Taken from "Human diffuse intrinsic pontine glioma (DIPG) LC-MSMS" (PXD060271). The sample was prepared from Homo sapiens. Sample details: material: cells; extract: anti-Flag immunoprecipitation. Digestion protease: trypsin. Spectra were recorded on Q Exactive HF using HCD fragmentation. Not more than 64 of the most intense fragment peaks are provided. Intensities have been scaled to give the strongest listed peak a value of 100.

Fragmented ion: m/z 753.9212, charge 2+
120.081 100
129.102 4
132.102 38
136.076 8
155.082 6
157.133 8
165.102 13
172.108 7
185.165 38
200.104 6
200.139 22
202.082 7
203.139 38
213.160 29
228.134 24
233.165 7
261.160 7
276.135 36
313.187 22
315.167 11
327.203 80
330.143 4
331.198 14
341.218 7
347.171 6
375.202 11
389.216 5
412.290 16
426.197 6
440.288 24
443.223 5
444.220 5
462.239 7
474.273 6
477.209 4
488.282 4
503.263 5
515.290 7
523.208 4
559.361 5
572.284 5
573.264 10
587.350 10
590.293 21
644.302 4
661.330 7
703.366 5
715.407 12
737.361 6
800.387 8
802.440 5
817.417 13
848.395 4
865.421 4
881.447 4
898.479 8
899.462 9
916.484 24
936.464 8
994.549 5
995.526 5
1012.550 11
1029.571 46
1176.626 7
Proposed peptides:
#1 VINIFQSNLFQAL: secure
Molecular formula: C71H111N17O19
Calculated monoisotopic mass: 1505.8242 Da
Precursor error: +2.4 ppm
Cleavages seen: 11 of 12
Measured neutral mass: 1505.828 Da
Peptide ends: one end was not made by the enzyme
Peaks accounted for: 120.081 imm. F | 327.203 b3 | 1029.571 b9 | 132.102 y1 | 203.139 y2 | 185.165 a2 | 276.135 int(FQ) | 213.160 b2 | 228.134 int(IN) | 916.484 b8 | 440.288 b4 | 313.187 y3-H2O | 200.139 int(IN-CO) | 412.290 a4 | 331.198 y3 | 715.407 b6 | 315.167 int(SNL) | 1012.550 b9-NH3 | 375.202 int(NIF) | 587.350 b5 | 899.462 b8-NH3 | 898.479 b8-H2O | 202.082 int(SN) | 341.218 int(INI) | 1176.626 b10 | 233.165 int(IF-CO) | 172.108 int(QA-CO) | 261.160 int(IF) | 347.171 int(FQA) | 200.104 int(QA) | 443.223 int(QSNL) | 389.216 int(IFQ) | 559.361 a5 | 503.263 int(NIFQ) | 802.440 b7 | 488.282 int(INIF) | 477.209 int(FQSN)